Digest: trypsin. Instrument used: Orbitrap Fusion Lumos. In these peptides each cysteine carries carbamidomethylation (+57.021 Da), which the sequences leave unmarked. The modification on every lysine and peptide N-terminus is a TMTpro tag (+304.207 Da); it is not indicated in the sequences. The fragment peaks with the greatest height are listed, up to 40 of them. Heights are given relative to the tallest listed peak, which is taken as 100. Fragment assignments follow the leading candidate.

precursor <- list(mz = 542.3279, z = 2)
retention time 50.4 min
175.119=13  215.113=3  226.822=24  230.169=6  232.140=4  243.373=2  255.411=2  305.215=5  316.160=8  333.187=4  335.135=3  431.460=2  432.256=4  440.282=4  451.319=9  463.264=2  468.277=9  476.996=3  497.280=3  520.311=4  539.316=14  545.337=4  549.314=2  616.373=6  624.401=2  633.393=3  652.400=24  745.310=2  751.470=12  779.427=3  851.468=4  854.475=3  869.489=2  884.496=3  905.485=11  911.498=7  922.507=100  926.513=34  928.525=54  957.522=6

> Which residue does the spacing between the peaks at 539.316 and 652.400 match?
A difference of 113.084 is observed; it matches leucine or isoleucine (L/I), residue mass 113.084.

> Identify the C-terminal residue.
Arginine, i.e. R.

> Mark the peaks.
175.12	y1 +R
232.14	y2 +G
333.19	y3 +T
432.26	y4 +V
545.34	y5 +I
616.37	y6 +A
468.28	b1 +Y
539.32	b2 +A
652.40	b3 +I
751.47	b4 +V
215.11	y2-NH3
316.16	y3-NH3
440.28	a1
624.40	a3
305.22	tag ion

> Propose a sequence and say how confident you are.
- YAIVTGR	confident, 99%

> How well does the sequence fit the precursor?
Error in ppm: +0.3 (calculated m/z 542.3277).

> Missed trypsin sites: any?
No, none.

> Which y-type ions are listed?
y1, y2, y3, y4, y5 and y6.

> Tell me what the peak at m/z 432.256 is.
What appears at m/z 432.256 is y4, namely the last 4 residues (VTGR), charge 1+.